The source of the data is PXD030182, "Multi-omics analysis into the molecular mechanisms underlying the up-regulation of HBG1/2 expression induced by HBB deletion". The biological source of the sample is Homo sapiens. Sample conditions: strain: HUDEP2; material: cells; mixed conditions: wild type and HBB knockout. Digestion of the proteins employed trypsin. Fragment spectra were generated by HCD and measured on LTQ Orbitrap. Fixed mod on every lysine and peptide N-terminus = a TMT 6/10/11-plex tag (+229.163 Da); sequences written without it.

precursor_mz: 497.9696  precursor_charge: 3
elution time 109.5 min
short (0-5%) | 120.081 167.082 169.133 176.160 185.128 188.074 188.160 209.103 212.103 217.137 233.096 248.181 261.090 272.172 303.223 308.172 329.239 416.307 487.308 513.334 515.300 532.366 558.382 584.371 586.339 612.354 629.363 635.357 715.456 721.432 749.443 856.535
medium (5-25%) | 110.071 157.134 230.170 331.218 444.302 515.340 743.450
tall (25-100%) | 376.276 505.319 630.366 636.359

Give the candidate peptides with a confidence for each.
#1 TLADIIMEK | 0.99

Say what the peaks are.
157.134 is int LA-CO, 185.128 is int LA, 230.170 is whole tag, 233.096 is int ME-CO, 261.090 is int ME, 303.223 is a1, 331.218 is b1, 376.276 is y1, 416.307 is a2, 444.302 is b2, 487.308 is y2-H2O, 505.319 is y2, 515.340 is b3, 612.354 is b4-H2O, 630.366 is b4, 636.359 is y3, 715.456 is a5, 743.450 is b5, 749.443 is y4, 856.535 is b6

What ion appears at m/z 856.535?
m/z 856.535: b6, the first 6 residues (TLADII), charge 1+.

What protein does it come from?
Bystin (BYSL, Q13895), residues 146 to 154.

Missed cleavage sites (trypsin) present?
Missed sites: 0.